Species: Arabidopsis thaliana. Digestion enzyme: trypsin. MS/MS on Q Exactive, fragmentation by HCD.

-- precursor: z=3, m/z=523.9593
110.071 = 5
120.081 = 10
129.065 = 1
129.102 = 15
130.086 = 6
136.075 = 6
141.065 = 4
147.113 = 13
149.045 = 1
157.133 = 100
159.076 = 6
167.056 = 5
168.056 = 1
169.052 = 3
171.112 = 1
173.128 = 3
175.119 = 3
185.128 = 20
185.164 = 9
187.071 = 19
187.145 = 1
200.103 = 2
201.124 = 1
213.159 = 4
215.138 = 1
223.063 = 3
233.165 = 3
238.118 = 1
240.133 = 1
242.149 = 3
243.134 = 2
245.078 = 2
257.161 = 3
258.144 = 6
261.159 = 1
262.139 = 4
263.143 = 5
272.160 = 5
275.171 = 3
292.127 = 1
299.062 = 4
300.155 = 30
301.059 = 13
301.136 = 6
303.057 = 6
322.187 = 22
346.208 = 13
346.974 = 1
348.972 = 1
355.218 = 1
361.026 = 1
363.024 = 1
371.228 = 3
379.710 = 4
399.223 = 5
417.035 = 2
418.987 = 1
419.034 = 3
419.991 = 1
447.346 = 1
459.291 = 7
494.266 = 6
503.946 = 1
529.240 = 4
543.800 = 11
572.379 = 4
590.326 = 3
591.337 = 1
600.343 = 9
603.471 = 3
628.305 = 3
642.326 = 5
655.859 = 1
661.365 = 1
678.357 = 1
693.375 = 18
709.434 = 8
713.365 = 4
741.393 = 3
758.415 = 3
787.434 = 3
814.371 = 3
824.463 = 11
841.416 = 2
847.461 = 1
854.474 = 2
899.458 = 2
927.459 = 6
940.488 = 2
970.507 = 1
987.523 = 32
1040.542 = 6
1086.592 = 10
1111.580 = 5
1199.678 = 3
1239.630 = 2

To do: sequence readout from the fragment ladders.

Precursor m/z 523.9593, charge 3+, neutral mass 1568.856 Da.

Here is the y series, read from the C-terminus and starting from water plus a proton (19.018):
y1 147.113: +128.095 = K
y2 275.171: +128.058 = Q
y3 346.208: +71.037 = A
y4 459.291: +113.083 = L/I
y5 572.379: +113.088 = L/I
y6 709.434: +137.055 = H
y7 824.463: +115.029 = D
y8 987.523: +163.060 = Y
y9 1086.592: +99.069 = V
y10 1199.678: +113.086 = L/I
Delta (MH+ - last y): 370.19 = a stretch that the mass alone does not identify

b ladder (N-terminus first), start = proton (1.007):
b2 185.128: +184.121 = a gap that may be A + L/I (this step gives no order)
b3 242.149: +57.021 = G
b? 1111.580: +869.431 = a stretch that the mass alone does not identify

Joining the ladders at b 242.149 and y 1199.678: 129.04 = E

The steps fix [184.121 Da]GELVYDHLLAQK, where a mass stands for residues that they leave open. L = Leu or Ile.

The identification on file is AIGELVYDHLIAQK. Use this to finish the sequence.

The gap of 184.121 is AI, calculated 184.121.
Total: 1568.856 Da calculated, 1568.856 Da from the precursor.

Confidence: 99%
Peak labels: 147.113 is y1, 275.171 is y2, 346.208 is y3, 459.291 is y4, 572.379 is y5, 709.434 is y6, 355.218 is y6(2+), 824.463 is y7, 987.523 is y8, 494.266 is y8(2+), 1086.592 is y9, 543.800 is y9(2+), 1199.678 is y10, 600.343 is y10(2+), 693.375 is y12(2+), 185.128 is b2, 242.149 is b3, 1111.580 is b10, 129.102 is y1-H2O, 130.086 is y1-NH3, 257.161 is y2-H2O, 258.144 is y2-NH3, 591.337 is y10-H2O(2+), 655.859 is y11-H2O(2+), 157.133 is a2, 159.076 is internal GE-CO, 171.112 is internal IG, 185.164 is internal LV-CO, 187.071 is internal GE, 200.103 is internal AQ, 213.159 is internal LV, 215.138 is internal EL-CO, 243.134 is internal EL, 300.155 is internal IGE, 399.223 is internal GELV, 529.240 is internal YDHL, 110.071 is H immonium, 136.075 is Y immonium